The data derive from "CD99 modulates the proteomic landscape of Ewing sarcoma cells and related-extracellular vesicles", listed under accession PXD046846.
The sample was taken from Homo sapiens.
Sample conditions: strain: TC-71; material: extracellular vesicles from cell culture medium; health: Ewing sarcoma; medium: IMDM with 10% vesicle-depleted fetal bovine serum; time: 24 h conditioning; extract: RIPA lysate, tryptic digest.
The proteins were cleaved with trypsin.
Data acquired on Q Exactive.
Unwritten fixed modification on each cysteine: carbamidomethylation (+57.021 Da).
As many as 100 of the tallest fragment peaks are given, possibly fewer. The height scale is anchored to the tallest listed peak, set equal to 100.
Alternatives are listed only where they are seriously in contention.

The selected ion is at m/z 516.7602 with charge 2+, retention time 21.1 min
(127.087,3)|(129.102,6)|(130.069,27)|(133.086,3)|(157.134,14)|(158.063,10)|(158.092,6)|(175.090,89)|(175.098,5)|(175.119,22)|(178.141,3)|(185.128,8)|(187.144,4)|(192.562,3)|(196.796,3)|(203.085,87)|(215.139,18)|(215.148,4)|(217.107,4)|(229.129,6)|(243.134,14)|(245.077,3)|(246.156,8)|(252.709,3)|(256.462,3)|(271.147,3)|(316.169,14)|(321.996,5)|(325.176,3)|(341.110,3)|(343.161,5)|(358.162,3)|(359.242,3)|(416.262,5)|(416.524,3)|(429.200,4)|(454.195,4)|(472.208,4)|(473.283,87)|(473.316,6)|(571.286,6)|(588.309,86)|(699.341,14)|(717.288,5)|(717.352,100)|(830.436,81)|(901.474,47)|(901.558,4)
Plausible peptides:
  MALEN(deam)GGLAR (prob. 0.99)
Chemical formula: C42H73N13O15S
Precursor error: -1.1 ppm
Matched intensity: 86%
Backbone bonds with an ion: 9 of 9
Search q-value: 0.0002
Protein match: Inter-alpha-trypsin inhibitor heavy chain H4 (ITIH4, Q3T052)
Observed mass: 1031.506 Da
Peak assignments:
internal-AL-CO 157.13
y1-NH3 158.09
a2 175.09
y1 175.12
internal-AL 185.13
b2 203.09
internal-LE-CO 215.14
y2-NH3 229.13
internal-LE 243.13
internal-EN(deam) 245.08
y2 246.16
b3 316.17
internal-N(deam)GGL 343.16
internal-LEN(deam) 358.16
y3 359.24
y4 416.26
internal-ALEN(deam) 429.20
y5 473.28
y6-NH3 571.29
y6 588.31
y7-H2O 699.34
y7 717.35
y8 830.44
y9 901.47